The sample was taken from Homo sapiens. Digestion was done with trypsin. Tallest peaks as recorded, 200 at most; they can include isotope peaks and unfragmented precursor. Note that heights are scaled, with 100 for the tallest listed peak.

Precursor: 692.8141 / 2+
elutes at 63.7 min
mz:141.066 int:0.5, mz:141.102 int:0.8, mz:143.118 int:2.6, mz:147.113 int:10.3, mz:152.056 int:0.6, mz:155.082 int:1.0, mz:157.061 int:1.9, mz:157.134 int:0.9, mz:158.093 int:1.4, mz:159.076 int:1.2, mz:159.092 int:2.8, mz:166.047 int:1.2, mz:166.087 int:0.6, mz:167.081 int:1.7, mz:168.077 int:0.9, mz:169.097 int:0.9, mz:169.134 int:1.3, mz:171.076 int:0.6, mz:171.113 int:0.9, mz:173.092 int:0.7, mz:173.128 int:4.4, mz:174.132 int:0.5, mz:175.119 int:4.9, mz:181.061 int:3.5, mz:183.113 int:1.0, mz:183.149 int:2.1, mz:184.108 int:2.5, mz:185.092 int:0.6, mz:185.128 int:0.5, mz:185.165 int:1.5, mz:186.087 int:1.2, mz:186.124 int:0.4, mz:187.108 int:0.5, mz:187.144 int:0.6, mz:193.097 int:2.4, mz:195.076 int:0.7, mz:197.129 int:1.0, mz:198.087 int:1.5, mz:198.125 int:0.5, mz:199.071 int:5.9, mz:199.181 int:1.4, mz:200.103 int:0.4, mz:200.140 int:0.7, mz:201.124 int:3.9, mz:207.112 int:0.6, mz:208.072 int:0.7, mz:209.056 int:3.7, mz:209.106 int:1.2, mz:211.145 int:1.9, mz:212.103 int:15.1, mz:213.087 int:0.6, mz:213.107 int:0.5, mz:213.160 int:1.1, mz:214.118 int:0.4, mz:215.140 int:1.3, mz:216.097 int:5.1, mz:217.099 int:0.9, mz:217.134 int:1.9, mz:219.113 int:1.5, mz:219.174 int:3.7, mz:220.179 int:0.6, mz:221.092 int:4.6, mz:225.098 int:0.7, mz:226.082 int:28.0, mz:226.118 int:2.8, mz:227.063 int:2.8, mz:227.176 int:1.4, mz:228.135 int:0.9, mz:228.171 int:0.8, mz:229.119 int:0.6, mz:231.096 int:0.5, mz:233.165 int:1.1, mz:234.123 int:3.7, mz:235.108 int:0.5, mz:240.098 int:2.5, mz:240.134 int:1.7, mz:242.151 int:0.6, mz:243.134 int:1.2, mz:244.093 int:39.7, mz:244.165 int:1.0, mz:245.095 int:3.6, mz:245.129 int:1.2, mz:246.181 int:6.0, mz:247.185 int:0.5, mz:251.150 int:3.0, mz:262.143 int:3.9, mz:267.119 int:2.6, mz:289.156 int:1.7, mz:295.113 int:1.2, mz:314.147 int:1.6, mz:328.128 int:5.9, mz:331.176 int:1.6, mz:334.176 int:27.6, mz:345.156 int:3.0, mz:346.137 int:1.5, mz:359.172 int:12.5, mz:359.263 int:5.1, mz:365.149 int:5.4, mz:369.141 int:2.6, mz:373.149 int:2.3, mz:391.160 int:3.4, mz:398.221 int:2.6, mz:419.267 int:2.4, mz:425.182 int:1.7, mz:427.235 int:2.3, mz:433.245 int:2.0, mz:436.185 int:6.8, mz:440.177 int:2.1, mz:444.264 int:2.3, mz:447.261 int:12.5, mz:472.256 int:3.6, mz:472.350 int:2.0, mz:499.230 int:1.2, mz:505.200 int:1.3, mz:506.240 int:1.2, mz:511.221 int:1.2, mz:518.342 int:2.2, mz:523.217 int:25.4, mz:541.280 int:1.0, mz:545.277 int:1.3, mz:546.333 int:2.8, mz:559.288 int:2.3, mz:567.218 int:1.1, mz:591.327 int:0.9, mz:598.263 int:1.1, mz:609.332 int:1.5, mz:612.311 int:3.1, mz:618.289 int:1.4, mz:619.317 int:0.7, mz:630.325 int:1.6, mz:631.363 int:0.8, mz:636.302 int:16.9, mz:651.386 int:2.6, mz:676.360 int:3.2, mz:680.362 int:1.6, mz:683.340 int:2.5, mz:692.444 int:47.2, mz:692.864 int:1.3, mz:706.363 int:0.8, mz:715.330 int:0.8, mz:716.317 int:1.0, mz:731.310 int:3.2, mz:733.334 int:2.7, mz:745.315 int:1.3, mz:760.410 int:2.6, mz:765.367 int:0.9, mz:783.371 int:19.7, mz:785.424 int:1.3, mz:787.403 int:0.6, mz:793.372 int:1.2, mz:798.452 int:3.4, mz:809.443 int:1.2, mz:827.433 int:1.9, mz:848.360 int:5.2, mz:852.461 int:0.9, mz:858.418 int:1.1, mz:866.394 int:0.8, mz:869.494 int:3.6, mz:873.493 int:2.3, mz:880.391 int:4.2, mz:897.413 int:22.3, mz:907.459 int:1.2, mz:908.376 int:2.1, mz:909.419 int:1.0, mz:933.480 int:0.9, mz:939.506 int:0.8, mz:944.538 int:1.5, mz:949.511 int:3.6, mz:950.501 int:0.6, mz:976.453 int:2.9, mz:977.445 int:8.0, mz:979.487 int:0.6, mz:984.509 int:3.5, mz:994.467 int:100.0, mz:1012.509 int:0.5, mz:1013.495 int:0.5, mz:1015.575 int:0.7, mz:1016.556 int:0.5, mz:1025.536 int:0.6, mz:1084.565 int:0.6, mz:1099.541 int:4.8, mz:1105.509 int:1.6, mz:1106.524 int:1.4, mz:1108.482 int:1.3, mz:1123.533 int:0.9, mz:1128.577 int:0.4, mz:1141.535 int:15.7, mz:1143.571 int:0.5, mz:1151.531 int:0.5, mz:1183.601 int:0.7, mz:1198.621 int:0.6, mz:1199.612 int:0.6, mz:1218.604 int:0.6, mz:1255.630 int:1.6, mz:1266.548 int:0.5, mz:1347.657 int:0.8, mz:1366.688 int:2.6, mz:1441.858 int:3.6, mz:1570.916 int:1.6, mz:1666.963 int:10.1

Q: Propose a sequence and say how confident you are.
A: ENFPNFLSACDK (firm)

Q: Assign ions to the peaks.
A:
147.113,y1
262.143,y2
365.149,y3
436.185,y4
523.217,y5
636.302,y6
783.371,y7
897.413,y8
994.467,y9
1141.535,y10
244.093,b2
391.160,b3
618.289,y6-H2O
765.367,y7-H2O
880.391,y8-NH3
976.453,y9-H2O
977.445,y9-NH3
1123.533,y10-H2O
226.082,b2-H2O
227.063,b2-NH3
373.149,b3-H2O
731.310,b6-H2O
216.097,a2
141.066,SA-H2O internal
159.076,SA internal
173.128,LS-CO internal
183.113,LS-H2O internal
184.108,PN-CO internal
201.124,LS internal
212.103,PN internal
217.134,FP-CO internal
245.129,FP internal
359.172,NFP internal
472.256,PNFL internal
506.240,FPNF internal
559.288,PNFLS internal
630.325,PNFLSA internal
174.132,LS-CO internal M+1
213.107,PN internal M+1
217.099,a2 M+1
245.095,b2 M+1

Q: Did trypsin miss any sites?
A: It has none.

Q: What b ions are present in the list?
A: b2 and b3.

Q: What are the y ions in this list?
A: y1, y2, y3, y4, y5, y6, y7, y8, y9 and y10.